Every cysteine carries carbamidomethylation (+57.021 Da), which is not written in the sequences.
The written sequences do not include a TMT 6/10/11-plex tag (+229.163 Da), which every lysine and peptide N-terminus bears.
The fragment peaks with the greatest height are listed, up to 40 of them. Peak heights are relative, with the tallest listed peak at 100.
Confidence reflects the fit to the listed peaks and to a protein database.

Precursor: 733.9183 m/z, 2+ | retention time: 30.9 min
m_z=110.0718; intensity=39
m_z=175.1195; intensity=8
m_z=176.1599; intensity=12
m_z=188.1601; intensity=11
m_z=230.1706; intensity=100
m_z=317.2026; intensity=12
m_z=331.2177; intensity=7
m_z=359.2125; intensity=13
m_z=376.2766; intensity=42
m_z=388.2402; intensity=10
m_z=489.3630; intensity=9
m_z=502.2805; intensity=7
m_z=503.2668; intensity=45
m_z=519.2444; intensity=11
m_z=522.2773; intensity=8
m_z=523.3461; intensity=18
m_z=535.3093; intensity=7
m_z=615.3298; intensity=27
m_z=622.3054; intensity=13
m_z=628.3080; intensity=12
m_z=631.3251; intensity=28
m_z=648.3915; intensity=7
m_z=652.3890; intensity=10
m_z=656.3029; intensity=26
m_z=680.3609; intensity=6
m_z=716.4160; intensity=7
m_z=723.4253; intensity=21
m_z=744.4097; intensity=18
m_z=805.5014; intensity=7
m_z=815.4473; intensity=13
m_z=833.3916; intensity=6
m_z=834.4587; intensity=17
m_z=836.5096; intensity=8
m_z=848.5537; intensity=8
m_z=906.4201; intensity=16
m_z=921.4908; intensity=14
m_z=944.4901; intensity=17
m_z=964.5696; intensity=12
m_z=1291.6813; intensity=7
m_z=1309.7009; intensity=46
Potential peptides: {"SADQIAEFK": 0.99}
Mods: only the fixed ones
Calculated mass: 1465.8182 Da
Error: +2.6 ppm
Explained intensity: 51%
Cleavages seen: 8 of 8
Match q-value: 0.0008
From protein: Isoform MLC3 of Myosin light chain 1/3, skeletal muscle isoform (MYL1, P05976-2)
Taxon: Homo sapiens
Annotation:
m_z=110.0718; intensity=39; assignment=unknown
m_z=175.1195; intensity=8; assignment=unknown
m_z=176.1599; intensity=12; assignment=unknown
m_z=188.1601; intensity=11; assignment=unknown
m_z=230.1706; intensity=100; assignment=tag ion
m_z=317.2026; intensity=12; assignment=b1
m_z=331.2177; intensity=7; assignment=unknown
m_z=359.2125; intensity=13; assignment=unknown
m_z=376.2766; intensity=42; assignment=y1
m_z=388.2402; intensity=10; assignment=b2
m_z=489.3630; intensity=9; assignment=unknown
m_z=502.2805; intensity=7; assignment=unknown
m_z=503.2668; intensity=45; assignment=b3
m_z=519.2444; intensity=11; assignment=unknown
m_z=522.2773; intensity=8; assignment=unknown
m_z=523.3461; intensity=18; assignment=y2
m_z=535.3093; intensity=7; assignment=unknown
m_z=615.3298; intensity=27; assignment=unknown
m_z=622.3054; intensity=13; assignment=unknown
m_z=628.3080; intensity=12; assignment=unknown
m_z=631.3251; intensity=28; assignment=b4
m_z=648.3915; intensity=7; assignment=unknown
m_z=652.3890; intensity=10; assignment=y3
m_z=656.3029; intensity=26; assignment=unknown
m_z=680.3609; intensity=6; assignment=unknown
m_z=716.4160; intensity=7; assignment=a5
m_z=723.4253; intensity=21; assignment=y4
m_z=744.4097; intensity=18; assignment=b5
m_z=805.5014; intensity=7; assignment=unknown
m_z=815.4473; intensity=13; assignment=b6
m_z=833.3916; intensity=6; assignment=unknown
m_z=834.4587; intensity=17; assignment=unknown
m_z=836.5096; intensity=8; assignment=y5
m_z=848.5537; intensity=8; assignment=unknown
m_z=906.4201; intensity=16; assignment=unknown
m_z=921.4908; intensity=14; assignment=unknown
m_z=944.4901; intensity=17; assignment=b7
m_z=964.5696; intensity=12; assignment=y6
m_z=1291.6813; intensity=7; assignment=unknown
m_z=1309.7009; intensity=46; assignment=unknown

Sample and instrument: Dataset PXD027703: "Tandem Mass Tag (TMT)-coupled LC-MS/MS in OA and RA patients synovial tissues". Sample from Homo sapiens. Proteins were digested with trypsin. Peptides were fragmented with HCD and the spectra were recorded on Q Exactive.